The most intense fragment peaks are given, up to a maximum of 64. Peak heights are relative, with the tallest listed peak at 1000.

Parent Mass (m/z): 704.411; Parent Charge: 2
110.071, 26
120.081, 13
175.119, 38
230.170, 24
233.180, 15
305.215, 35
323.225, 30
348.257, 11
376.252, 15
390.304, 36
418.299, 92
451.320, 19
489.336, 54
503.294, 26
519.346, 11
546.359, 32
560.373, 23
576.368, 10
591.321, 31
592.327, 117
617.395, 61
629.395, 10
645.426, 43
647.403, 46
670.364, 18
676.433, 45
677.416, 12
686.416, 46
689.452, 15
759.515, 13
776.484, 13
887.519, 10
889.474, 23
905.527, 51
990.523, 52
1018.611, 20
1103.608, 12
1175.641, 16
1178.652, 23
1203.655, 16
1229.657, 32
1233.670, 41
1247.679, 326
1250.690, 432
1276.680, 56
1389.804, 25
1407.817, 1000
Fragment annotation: y1+ = 175.119, whole tag = 305.215, a1+ = 390.304, b1+ = 418.299, y4+ = 503.294, b2+ = 519.346, b3+ = 576.368, b4+ = 689.452, b5+ = 776.484, b6-H2O+ = 887.519, y8+ = 889.474, b6+ = 905.527, y9+ = 990.523, b7+ = 1018.611, precursor+ = 1407.817
Potential peptides:
#1 (tmtpro)-LTGLSEISQR (0.90)
PTMs: a TMTpro tag on the N-terminus
Chemical formula: C54[13C]7H107N15[15N]2O20
Intensity explained: 46%
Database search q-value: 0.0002
Protein match: Dedicator of cytokinesis 10 (Dock10, A0ABK0KZN9)
Location: 1918-1927
Residues the ladder does not order: S8-Q9

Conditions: Species of origin: Rattus norvegicus. Sample details: material: hippocampus; time: aged (70 weeks old at start); tmt mix: ethanol gavage and water gavage rats; fraction: 7. The proteins underwent trypsin digestion. Analysis was carried out on Q Exactive HF.